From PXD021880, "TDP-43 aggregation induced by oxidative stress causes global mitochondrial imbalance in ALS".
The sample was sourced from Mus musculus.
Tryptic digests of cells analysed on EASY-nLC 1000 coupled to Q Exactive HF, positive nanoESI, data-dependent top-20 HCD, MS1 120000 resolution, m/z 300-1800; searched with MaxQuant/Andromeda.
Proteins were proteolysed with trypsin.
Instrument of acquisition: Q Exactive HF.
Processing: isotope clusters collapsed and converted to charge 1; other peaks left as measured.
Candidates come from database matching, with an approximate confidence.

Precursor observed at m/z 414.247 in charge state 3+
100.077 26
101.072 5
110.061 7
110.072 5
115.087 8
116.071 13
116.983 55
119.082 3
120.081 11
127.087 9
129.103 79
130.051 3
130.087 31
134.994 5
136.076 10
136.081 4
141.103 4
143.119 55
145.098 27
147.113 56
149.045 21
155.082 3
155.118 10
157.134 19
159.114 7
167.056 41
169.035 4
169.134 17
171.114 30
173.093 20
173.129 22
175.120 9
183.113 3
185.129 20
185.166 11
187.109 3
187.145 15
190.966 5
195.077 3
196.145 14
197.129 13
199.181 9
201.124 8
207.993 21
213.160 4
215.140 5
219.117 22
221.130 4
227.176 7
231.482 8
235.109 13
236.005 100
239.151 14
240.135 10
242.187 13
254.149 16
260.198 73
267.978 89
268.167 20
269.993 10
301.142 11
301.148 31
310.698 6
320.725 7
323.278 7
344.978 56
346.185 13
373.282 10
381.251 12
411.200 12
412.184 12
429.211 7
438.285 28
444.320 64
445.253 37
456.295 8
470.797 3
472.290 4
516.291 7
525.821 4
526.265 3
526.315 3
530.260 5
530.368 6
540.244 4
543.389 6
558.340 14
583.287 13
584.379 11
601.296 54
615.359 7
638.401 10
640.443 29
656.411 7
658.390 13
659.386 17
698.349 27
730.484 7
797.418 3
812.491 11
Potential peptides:
1) ATQKGDPVAILK (0.99)
Mods: none | Calculated mass: 1239.7187 Da | Share of listed intensity explained: 34% | Bonds covered: 9 of 11 | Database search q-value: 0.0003 | Source protein: Ribosome-binding protein 1 (Rrbp1, Q99PL5) | Location: 891-902 | Protein's organism: Mus musculus | Precursor neutral mass: 1239.719 Da
Peak labels: immonium Q at 101.072, y1-H2O at 129.103, y1-NH3 at 130.087, a2 at 145.098, y1 at 147.113, b2-H2O at 155.082, b2 at 173.093, y3++ at 187.145, y2-H2O at 242.187, y2 at 260.198, int PVA at 268.167, y6++ at 320.725, y3 at 373.282, int PVAI at 381.251, int QKGD at 429.211, y4 at 444.320, y9++ at 470.797, y10-H2O++ at 525.821, y10-NH3++ at 526.315, y5 at 543.389, b6-H2O at 583.287, b6 at 601.296, y6 at 640.443, b7 at 698.349, b8 at 797.418, y8 at 812.491